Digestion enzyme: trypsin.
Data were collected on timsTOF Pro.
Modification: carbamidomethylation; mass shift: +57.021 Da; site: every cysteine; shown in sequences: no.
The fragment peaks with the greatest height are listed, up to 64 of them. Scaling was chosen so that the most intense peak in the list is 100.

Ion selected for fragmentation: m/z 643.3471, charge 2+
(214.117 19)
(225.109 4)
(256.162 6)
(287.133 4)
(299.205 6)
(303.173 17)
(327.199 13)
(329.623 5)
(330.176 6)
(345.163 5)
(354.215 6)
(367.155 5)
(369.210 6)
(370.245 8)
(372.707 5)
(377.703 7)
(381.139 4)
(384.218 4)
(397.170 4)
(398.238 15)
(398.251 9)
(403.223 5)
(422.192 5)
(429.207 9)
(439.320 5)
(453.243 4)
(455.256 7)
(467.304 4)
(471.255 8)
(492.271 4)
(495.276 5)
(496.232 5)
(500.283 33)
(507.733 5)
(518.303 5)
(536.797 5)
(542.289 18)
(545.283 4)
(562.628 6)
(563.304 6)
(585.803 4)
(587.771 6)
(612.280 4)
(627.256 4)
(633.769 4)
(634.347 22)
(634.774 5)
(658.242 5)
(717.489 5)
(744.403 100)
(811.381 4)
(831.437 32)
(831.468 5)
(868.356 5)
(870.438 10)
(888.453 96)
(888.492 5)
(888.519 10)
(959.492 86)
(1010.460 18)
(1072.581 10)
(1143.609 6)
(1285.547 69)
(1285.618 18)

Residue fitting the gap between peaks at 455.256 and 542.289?
The gap is 87.033, which matches serine (S), residue mass 87.032.

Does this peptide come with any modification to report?
Negative.

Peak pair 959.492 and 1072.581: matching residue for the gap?
Subtraction gives 113.089, which matches the residue mass of leucine or isoleucine (L/I) (113.084).

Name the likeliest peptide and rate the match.
1. AAALAGSPFPIDR (firm, 99%)

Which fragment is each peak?
214.12 b3, 299.21 a4, 327.20 b4, 370.25 a5, 372.71 y6^2, 398.24 b5, 403.22 y3, 455.26 b6, 500.28 y4, 536.80 y10^2, 542.29 b7, 563.30 y11-H2O^2, 634.35 prec-H2O^2, 744.40 y6, 831.44 y7, 870.44 y8-H2O, 888.45 y8, 959.49 y9, 1072.58 y10, 1143.61 y11

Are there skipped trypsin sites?
None.